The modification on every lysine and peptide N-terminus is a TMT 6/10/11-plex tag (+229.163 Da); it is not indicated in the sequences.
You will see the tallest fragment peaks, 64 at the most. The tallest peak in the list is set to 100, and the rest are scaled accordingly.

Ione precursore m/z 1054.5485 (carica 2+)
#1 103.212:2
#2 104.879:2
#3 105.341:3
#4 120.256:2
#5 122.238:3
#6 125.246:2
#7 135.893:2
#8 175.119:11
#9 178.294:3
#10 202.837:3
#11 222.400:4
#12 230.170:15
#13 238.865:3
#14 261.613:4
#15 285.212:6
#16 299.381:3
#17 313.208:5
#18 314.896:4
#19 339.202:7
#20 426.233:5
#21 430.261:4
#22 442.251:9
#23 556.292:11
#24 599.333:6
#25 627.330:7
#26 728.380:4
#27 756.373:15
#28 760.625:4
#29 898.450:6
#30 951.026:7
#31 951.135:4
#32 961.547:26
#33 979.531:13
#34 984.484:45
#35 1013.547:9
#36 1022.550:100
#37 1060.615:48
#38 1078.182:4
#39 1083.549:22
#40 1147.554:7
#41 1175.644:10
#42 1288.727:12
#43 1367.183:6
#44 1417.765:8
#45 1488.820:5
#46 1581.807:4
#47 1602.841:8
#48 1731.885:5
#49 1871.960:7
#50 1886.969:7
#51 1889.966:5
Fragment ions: 175.119 is y1, 961.547 is y8, 1060.615 is y9, 1175.644 is y10, 1288.727 is y11, 1417.765 is y12, 1488.820 is y13, 1602.841 is y14, 1731.885 is y15, 1147.554 is b8, 442.251 is b2-CH4SO, 556.292 is b3-CH4SO, 627.330 is b4-CH4SO, 756.373 is b5-CH4SO, 984.484 is b7-CH4SO, 1083.549 is b8-CH4SO, 1022.550 is precursor-CH4SO++, 339.202 is int PIQ, 426.233 is int PIQS, 230.170 is whole tag
Possible sequences:
- M(ox)ENAELDVPIQSIFTR | almost certain, 99%
Monoisotopic mass: 2107.0822 Da; Error: +0.1 ppm; Intensity explained: 72%; Bond coverage: 9 of 15; Precursor neutral mass: 2107.082 Da

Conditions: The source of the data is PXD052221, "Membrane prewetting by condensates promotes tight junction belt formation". Sample organism: Canis lupus familiaris. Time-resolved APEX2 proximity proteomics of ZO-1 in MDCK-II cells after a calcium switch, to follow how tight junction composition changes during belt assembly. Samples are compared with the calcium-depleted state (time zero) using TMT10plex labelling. Conditions of this sample: strain: MDCK-II. The peptides come from proteins digested with trypsin. Data acquired on Orbitrap Fusion Lumos.